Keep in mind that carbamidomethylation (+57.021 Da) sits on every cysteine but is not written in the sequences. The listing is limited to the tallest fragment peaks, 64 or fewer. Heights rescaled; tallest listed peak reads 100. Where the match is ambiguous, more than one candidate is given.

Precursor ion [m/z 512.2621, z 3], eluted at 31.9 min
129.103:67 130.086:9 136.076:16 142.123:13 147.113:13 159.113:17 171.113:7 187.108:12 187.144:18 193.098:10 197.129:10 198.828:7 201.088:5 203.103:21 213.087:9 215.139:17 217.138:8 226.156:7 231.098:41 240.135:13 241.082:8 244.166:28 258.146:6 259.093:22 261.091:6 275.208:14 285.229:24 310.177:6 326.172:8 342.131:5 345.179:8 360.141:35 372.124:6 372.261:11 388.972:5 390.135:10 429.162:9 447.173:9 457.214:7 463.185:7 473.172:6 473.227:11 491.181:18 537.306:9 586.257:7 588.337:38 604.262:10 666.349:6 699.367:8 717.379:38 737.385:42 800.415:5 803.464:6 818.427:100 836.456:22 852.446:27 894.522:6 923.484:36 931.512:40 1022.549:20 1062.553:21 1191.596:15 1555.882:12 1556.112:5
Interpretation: ITEEMITESEKPK
Assignment confidence: confident
Modifications: none
Elemental formula: C65H111N15O25S
Precursor error: +3.2 ppm
Backbone bonds with an ion: 10 of 12
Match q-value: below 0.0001
Protein match: ATP-dependent Clp protease ATP-binding subunit ClpX (clpX, A0A0B7GR45)
Protein positions: 393-405
Measured neutral mass: 1533.764 Da
Stretches of unproven order: I1-T2, S9-E10
Peak assignments: y1 (147.113) | y2 (244.166) | y3 (372.261) | y5 (588.337) | y6 (717.379) | y7 (818.427) | y8 (931.512) | y9 (1062.553) | y10 (1191.596) | b2 (215.139) | b4 (473.227) | b5 (604.262) | y1-H2O (129.103) | y1-NH3 (130.086) | y2-H2O (226.156) | y6-H2O (699.367) | y7-H2O (800.415) | b2-H2O (197.129) | b3-H2O (326.172) | b5-H2O (586.257) | a2 (187.144) | internal-TEE-H2O (342.131) | internal-SEK (345.179) | internal-TEE (360.141) | internal-EEM-H2O (372.124) | internal-EEM (390.135) | internal-TESE (447.173) | internal-TEEM (491.181)

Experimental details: Conditions of this sample: organism: Treponema phagedenis; material: cell pellet. Proteins were proteolysed with trypsin. The instrument used was Q Exactive.